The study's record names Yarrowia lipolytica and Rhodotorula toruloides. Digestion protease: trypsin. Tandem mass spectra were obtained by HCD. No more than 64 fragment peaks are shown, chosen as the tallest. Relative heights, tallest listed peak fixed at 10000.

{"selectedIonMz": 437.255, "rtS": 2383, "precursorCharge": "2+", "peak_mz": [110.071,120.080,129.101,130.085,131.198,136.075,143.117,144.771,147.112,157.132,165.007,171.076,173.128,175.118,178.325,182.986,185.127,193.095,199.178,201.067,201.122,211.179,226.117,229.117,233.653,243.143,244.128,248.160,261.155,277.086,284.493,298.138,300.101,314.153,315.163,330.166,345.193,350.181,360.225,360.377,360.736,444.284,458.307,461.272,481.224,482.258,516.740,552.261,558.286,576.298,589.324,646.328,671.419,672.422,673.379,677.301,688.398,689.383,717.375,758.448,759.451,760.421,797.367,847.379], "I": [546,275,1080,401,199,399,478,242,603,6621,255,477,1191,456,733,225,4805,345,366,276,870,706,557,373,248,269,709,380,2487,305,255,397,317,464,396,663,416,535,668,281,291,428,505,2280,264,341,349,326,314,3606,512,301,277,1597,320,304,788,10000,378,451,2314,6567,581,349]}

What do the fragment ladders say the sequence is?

Precursor m/z 437.255 at 2+ works out to 872.495 Da neutral mass.

y series, C-terminal end first, starting from the mass of water plus a proton (19.018):
y1 147.112: +128.094 = K
y2 261.155: +114.043 = N
y3 360.225: +99.070 = V
y4 461.272: +101.047 = T
y5 576.298: +115.026 = D
y6 689.383: +113.085 = L/I
y7 760.421: +71.038 = A
Subtract the last y ion from the whole peptide (MH+): 113.08 = L/I

For the matched peptide, LALDTVNK, the calculated mass is 872.497 Da. The steps do not tell L from I, so the letters chosen there are not shown by the ladders.

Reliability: 99%
Marked peaks:
129.101 → y1-18
130.085 → y1-17
147.112 → y1
157.132 → a2
173.128 → int(TV-28)
185.127 → b2
201.122 → int(TV)
229.117 → int(LD)
243.143 → y2-18
244.128 → y2-17
261.155 → y2
330.166 → int(LDT)
345.193 → y6^2
360.225 → y3
461.272 → y4
558.286 → y5-18
576.298 → y5
689.383 → y6
760.421 → y7